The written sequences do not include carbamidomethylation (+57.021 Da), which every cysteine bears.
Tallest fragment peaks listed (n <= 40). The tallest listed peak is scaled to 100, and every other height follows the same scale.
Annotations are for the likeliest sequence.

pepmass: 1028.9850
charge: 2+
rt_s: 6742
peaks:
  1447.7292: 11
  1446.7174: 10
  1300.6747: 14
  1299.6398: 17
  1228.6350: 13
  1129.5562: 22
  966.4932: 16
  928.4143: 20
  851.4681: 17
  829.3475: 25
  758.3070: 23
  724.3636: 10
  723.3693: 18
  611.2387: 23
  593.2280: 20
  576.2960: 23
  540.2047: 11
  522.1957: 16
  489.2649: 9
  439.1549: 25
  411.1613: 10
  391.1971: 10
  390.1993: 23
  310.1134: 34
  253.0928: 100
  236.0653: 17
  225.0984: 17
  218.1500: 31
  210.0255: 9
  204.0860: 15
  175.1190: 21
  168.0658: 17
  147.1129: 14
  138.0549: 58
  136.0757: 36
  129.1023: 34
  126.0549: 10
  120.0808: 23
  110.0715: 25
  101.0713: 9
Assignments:
147.1129: y1 +K
218.1500: y2 +A
390.1993: y4 +GD
489.2649: y5 +V
576.2960: y6 +S
723.3693: y7 +F
851.4681: y8 +K
966.4932: y9 +D
1129.5562: y10 +Y
1228.6350: y11 +V
1299.6398: y12 +A
1446.7174: y13 +F
253.0928: b2 +DH
310.1134: b3 +G
439.1549: b4 +E
540.2047: b5 +T
611.2387: b6 +A
758.3070: b7 +F
829.3475: b8 +A
928.4143: b9 +V
129.1023: y1-H2O
522.1957: b5-H2O
593.2280: b6-H2O
225.0984: a2
411.1613: a4
391.1971: DKF internal
110.0715: Imm-H
120.0808: Imm-F
136.0757: Imm-Y
1447.7292: y13 isotope
Sequence: DHGETAFAVYDKFSVGDAK
Est. probability: 0.99
Modified residues: none; Elemental formula: C92H133N23O31; Calculated monoisotopic mass: 2055.9538 Da; Error: +0.8 ppm; Measured neutral mass: 2055.955 Da

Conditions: The sample was obtained from Homo sapiens. The proteins had been digested by trypsin. Fragmentation by HCD.